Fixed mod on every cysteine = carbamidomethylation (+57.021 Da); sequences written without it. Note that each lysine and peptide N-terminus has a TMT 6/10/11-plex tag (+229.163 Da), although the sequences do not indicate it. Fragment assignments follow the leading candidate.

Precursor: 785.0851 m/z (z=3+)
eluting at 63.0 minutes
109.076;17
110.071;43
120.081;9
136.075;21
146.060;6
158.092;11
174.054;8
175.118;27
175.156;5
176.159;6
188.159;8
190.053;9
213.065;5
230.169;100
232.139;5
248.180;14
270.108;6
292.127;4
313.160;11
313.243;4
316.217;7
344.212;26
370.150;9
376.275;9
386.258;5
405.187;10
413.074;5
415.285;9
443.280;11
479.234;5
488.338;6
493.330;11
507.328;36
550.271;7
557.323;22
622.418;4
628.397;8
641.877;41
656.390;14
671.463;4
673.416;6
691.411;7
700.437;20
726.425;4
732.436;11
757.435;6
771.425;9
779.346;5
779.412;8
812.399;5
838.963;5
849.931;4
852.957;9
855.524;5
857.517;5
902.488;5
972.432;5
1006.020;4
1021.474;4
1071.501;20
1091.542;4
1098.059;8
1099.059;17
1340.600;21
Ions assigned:
- y1+, 175.118
- y2+, 232.139
- y4+, 479.234
- y5+, 550.271
- y7+, 812.399
- y8+, 972.432
- y9+, 1071.501
- y12+, 1340.600
- b1+, 344.212
- b2+, 443.280
- b3+, 557.323
- b4+, 656.390
- b5++, 507.328
- b8++, 641.877
- b9++, 691.411
- b10++, 771.425
- b11++, 852.957
- b12++, 902.488
- y1-NH3+, 158.092
- y3-NH3+, 405.187
- a1+, 316.217
- a2+, 415.285
- a4+, 628.397
- p-NH3+++, 779.412
- int PGD, 270.108
- Y immonium, 136.075
- intact tag, 230.169
Proposed sequence: NVNVKPGDVCYVAGW[Trp->Kynurenin]GR (90%)
Modified residues: oxidation to kynurenine on W15; Formula: C98[13C]8H167N27[15N]2O29S; Calculated mass: 2352.2414 Da; Mass error: -3.4 ppm; Explained intensity: 59%; Bonds covered: 13 of 16; Protein match: Granzyme B(G,H) (Gzmb, P04187); Location: 133-149; Precursor neutral mass: 2352.233 Da

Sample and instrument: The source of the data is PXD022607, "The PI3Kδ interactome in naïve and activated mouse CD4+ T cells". In terms of species, the sample is from Mus musculus. Experimental condition: material: CD4+ T cell blasts; extract: streptavidin affinity purification; mixed: p110δ-AviTag vs control pull-down, unstimulated vs TCR-stimulated. The enzyme used for digestion was trypsin. Measured on Q Exactive Plus (HCD).